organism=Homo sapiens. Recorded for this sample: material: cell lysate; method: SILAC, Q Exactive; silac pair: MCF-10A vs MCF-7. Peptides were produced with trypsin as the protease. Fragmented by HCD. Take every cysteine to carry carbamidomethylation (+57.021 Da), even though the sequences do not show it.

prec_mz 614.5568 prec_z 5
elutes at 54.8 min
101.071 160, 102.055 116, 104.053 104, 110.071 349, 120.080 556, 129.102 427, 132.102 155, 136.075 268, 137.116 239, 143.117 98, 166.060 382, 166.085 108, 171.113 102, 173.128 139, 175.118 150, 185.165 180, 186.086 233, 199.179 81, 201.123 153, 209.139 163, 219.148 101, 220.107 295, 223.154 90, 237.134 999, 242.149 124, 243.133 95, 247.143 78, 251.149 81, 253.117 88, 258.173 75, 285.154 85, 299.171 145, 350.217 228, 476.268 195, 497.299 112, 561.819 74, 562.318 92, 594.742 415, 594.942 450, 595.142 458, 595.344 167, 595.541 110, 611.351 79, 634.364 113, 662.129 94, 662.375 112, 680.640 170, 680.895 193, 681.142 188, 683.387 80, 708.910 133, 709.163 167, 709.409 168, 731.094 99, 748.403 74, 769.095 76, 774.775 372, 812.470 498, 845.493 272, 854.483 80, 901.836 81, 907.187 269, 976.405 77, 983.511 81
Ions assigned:
237.134 b2
812.470 y20^3
595.142 y25^5 iso2
594.942 y25^5 iso1
594.742 y25^5
774.775 y19^3
110.071 imm H
845.493 y21^3
907.187 y23^3
350.217 b3
595.344 y25^5 iso3
209.139 a2
101.071 imm Q
175.118 y1
299.171 IGQ internal
102.055 imm E
634.364 b6
497.299 y8^2
104.053 imm M
731.094 y18^3
562.318 y9^2 iso1
285.154 GQV internal
258.173 y4^2
561.819 y9^2
Peptide candidates:
  VHIGQVIMSIRTKLQNKEHVIEALRR | 90%
Modified residues: none
Elemental formula: C134H234N44O36S
Precursor error: -2.5 ppm
Protein: Large ribosomal subunit protein uL16 (RPL10, P27635)
Taxon: Homo sapiens
Neutral mass: 3067.748 Da